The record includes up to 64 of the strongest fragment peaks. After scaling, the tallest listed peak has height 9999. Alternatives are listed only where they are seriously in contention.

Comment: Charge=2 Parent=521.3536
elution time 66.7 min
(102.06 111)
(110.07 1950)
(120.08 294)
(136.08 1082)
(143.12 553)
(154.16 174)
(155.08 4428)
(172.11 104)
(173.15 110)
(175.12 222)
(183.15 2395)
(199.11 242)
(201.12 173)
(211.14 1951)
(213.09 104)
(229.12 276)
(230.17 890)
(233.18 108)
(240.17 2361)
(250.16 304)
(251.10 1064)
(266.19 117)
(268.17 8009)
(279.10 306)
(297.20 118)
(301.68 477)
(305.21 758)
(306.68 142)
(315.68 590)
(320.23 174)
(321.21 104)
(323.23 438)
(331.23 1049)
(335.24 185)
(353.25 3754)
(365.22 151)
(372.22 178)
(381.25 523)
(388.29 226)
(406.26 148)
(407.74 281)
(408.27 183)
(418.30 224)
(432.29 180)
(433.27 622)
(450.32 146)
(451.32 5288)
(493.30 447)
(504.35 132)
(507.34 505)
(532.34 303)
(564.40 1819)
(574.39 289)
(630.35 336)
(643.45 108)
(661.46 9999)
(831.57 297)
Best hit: LPGIPIK[TMTpro] - probable, 95%
Chemical formula: C44[13C]7H89N9[15N]2O11; Calculated mass: 1040.6919 Da; Precursor mass error: +0.8 ppm; Share of listed intensity explained: 73%; Bonds covered: 5 of 6; Source protein: Polyribonucleotide nucleotidyltransferase 1, mitochondrial (PNPT1, Q8TCS8); Location: 563-569; Protein's organism: Homo sapiens; Residues whose order the peaks leave open: L1-P2
Peaks accounted for: y3 661.46 | b3 268.17 | y1 451.32 | internal PG 155.08 | a4 353.25 | a2 183.15 | a3 240.17 | b2 211.14 | y2 564.40 | tag ion 305.21 | b4 381.25 | b3-H2O 250.16 | y5 831.57 | internal PGIP 365.22 | y3-H2O 643.45

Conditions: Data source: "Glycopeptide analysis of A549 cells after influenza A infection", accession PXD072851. Experimental condition: organism: Homo sapiens; influenza A virus; strain: A549; material: cells; fraction: F13. Protease: trypsin. Acquired with HCD fragmentation.